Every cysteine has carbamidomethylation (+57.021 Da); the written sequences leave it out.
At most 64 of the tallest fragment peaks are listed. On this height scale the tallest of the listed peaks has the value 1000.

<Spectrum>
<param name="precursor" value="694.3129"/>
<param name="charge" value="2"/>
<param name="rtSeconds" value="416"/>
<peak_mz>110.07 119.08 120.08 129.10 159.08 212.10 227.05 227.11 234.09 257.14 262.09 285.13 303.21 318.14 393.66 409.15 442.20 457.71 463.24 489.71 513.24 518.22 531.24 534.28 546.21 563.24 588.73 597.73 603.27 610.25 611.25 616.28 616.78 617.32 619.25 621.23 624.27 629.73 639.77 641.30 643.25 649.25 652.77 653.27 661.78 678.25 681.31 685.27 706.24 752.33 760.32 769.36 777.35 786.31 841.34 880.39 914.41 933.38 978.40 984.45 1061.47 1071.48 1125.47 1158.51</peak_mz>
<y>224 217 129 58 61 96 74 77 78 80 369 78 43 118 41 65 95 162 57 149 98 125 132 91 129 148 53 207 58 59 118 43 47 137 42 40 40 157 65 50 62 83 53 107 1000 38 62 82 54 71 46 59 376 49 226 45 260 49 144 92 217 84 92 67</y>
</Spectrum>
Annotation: 227.11 -> y2 +HA, 442.20 -> y4 +SQ, 513.24 -> y5 +A, 641.30 -> y6 +Q, 769.36 -> y7 +Q, 984.45 -> y9 +SQ, 1071.48 -> y10 +S, 1158.51 -> y11 +S, 159.08 -> b2 +AS, 624.27 -> y6-NH3, 752.33 -> y7-NH3, 880.39 -> y8-NH3, 212.10 -> b3-H2O, 110.07 -> Imm-H
Top hit: ASASSSQQQASQHA
Certainty: 99%
Calculated monoisotopic mass: 1386.6124 Da
Precursor error: -0.8 ppm
Explained intensity: 15%
Source protein: Myomesin-1 (MYOM1, P52179)
Protein's organism: Homo sapiens
Neutral mass: 1386.611 Da
Cleavage: one end was not made by the enzyme

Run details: Sample: Homo sapiens. Conditions of this sample: material: right atrium biopsy; clinical group: mitral valve regurgitation; fraction: 3. Proteolytic enzyme: trypsin. These are HCD spectra acquired on Q Exactive.